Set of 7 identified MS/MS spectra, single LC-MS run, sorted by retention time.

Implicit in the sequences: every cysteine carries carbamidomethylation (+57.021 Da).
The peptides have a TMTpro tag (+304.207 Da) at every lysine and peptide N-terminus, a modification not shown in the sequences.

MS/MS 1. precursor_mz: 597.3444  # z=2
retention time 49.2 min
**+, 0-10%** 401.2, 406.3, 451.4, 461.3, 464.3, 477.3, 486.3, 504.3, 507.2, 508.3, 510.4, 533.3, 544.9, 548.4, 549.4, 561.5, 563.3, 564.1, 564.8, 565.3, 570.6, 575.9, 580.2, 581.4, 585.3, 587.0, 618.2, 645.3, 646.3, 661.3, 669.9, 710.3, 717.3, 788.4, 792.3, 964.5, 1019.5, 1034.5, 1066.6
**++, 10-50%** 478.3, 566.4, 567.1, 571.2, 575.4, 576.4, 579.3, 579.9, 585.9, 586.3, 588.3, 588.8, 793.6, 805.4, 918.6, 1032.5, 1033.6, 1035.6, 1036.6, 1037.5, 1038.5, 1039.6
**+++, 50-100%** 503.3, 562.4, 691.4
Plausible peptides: {"TAVDNLTR": 0.99}
Assigned peaks:
* 503.3 = y4
* 691.4 = b4
* 588.3 = parent-18(2+)
* 576.4 = b3
* 918.6 = b6
* 805.4 = b5
* 548.4 = a3
* 1019.5 = b7
* 406.3 = b1
* 477.3 = b2
* 504.3 = y4 M+1
* 717.3 = y6
* 486.3 = y4-17

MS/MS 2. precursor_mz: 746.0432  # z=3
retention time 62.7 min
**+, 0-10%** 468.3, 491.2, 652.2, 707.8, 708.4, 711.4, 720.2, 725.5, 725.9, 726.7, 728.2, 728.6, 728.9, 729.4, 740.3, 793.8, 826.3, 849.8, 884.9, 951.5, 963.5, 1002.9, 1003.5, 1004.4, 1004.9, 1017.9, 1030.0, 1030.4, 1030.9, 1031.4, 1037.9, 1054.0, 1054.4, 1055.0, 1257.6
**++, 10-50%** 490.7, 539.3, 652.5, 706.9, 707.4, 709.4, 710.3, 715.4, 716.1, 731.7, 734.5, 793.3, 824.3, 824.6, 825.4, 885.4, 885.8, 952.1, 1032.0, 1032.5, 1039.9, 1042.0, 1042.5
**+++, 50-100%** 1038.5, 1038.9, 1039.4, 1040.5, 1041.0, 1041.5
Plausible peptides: {"YALGPTGYERPGTSFCR": 0.90}
Assigned peaks:
* 885.4 = y16(2+)
* 824.3 = y7
* 716.1 = y12(2+)
* 706.9 = b10(2+) or y12-18(2+)
* 793.3 = y14(2+)
* 709.4 = b4 or y6-18
* 490.7 = y8(2+)
* 652.5 = b3
* 539.3 = b2
* 468.3 = b1
* 1031.4 = b16(2+)
* 740.3 = parent-18(3+)
* 963.5 = y8-17
* 951.5 = b15(2+)

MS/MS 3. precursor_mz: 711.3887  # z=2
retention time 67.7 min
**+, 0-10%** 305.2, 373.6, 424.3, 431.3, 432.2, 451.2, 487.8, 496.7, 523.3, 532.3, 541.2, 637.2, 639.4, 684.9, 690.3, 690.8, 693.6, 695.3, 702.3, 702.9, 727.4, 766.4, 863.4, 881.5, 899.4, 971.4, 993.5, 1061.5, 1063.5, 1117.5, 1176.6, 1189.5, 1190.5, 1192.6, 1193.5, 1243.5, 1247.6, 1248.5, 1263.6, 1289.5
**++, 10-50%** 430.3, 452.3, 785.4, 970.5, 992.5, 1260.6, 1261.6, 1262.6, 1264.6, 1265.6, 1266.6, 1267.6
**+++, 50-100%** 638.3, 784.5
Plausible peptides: {"FADGPAEALAR": 0.99}
Assigned peaks:
* 784.5 = y8
* 638.3 = b3
* 992.5 = b7
* 970.5 = y10
* 785.4 = y8 M+1
* 430.3 = y4
* 452.3 = b1
* 702.3 = parent-18(2+)
* 1247.6 = b10
* 899.4 = y9
* 523.3 = b2
* 695.3 = b4
* 639.4 = b3 M+1
* 1063.5 = b8
* 1176.6 = b9
* 424.3 = a1
* 727.4 = y7
* 863.4 = b6
* 971.4 = y10 M+1
* 881.5 = y9-18
* 1248.5 = b10 M+1
* 993.5 = b7 M+1
* 431.3 = y4 M+1

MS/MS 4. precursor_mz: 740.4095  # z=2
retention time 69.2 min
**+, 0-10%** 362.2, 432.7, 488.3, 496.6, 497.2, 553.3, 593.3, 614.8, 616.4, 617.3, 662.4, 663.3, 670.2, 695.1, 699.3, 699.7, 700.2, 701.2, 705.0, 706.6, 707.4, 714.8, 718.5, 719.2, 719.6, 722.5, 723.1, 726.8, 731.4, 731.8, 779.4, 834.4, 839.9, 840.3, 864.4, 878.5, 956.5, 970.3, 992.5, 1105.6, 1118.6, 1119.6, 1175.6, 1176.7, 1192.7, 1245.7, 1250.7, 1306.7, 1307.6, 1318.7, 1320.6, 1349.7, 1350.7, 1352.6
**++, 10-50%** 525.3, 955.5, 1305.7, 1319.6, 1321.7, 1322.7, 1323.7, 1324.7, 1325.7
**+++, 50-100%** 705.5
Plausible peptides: {"GYPIEQLAER": 0.99}
Assigned peaks:
* 955.5 = y8
* 525.3 = b2
* 1305.7 = b9
* 616.4 = y5
* 864.4 = b5
* 497.2 = a2
* 731.4 = parent-18(2+)
* 1105.6 = b7
* 992.5 = b6
* 1118.6 = y9
* 362.2 = b1
* 707.4 = a4
* 1176.7 = b8
* 1119.6 = y9 M+1
* 1306.7 = b9 M+1
* 956.5 = y8 M+1
* 617.3 = y5 M+1
* 488.3 = y4

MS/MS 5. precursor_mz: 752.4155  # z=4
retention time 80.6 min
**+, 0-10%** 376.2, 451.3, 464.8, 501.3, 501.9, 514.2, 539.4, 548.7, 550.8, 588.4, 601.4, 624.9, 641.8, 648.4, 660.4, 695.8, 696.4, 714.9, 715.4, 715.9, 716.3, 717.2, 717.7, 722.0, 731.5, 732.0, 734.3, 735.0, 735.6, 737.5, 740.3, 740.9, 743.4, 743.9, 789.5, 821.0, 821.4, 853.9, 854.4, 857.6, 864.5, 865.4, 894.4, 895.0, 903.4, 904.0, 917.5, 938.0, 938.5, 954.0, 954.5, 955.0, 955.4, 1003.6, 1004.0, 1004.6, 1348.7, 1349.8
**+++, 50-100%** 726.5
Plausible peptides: {"AYPDIHVTVEETVAEGDKVVAR": 0.90}
Assigned peaks:
* 954.5 = y15(2+)
* 1003.6 = y16(2+)
* 501.3 = b6(2+)
* 853.9 = y13(2+)
* 864.5 = b5
* 539.4 = b2
* 904.0 = y14(2+)
* 865.4 = b5 M+1

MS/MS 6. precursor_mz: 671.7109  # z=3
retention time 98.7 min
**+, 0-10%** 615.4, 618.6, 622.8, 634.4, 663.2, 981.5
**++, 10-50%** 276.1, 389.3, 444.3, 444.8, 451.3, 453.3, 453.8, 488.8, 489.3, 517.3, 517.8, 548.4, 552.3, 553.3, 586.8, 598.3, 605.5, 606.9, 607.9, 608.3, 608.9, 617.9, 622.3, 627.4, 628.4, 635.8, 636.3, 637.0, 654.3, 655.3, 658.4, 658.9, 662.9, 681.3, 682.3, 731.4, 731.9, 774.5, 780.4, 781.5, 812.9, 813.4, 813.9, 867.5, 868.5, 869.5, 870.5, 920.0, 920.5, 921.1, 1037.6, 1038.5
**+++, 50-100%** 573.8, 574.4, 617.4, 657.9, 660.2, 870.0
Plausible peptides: {"SEVATLAGISVEYLTR": 0.90}
Assigned peaks:
* 870.0 = b14(2+)
* 573.8 = b9(2+)
* 657.9 = b11-18(2+)
* 617.4 = b10(2+)
* 517.3 = b8(2+)
* 867.5 = y7
* 920.5 = b15(2+)
* 813.4 = b13(2+)
* 681.3 = y5
* 552.3 = y4
* 780.4 = y6
* 276.1 = y2
* 781.5 = y6 M+1
* 1037.6 = y9
* 682.3 = y5 M+1
* 608.3 = b10-18(2+)
* 731.4 = b12(2+)
* 553.3 = y4 M+1
* 389.3 = y3

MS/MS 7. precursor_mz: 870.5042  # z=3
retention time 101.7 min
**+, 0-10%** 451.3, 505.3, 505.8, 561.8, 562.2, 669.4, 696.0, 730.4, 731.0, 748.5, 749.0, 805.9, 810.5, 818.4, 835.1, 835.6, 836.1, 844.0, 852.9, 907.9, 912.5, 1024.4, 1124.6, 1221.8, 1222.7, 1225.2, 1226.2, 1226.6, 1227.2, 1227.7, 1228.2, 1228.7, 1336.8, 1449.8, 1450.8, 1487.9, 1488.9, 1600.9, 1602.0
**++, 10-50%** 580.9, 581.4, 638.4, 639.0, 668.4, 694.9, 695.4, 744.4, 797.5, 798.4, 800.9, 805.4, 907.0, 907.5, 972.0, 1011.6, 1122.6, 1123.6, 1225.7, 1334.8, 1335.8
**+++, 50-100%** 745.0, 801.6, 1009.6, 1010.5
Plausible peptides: {"IRPAVGFDDLVLPDEPLGLLR": 0.90}
Assigned peaks:
* 1009.6 = y9
* 1010.5 = y9 M+1
* 800.9 = b12(2+)
* 744.4 = b11(2+)
* 638.4 = b9(2+)
* 797.5 = y7
* 694.9 = b10(2+)
* 1122.6 = y10
* 798.4 = y7 M+1
* 907.5 = b14(2+)
* 668.4 = y6
* 580.9 = b8(2+)
* 972.0 = b15(2+)
* 1334.8 = y12
* 505.3 = y9(2+)
* 1449.8 = y13
* 669.4 = y6 M+1
* 1221.8 = y11
* 1487.9 = b11
* 1222.7 = y11 M+1
* 912.5 = y8
* 1488.9 = b11 M+1
* 561.8 = y10(2+)
* 1600.9 = b12

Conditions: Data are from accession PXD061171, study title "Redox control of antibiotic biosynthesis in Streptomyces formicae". Sample species: Streptomyces formicae. Recorded for this sample: material: whole-cell biomass; medium: SFM agar; time: 5 days growth. The proteins had been digested by trypsin. Fragment spectra were generated by CID and measured on Orbitrap Eclipse. Fragment tolerance: 0.5 m/z.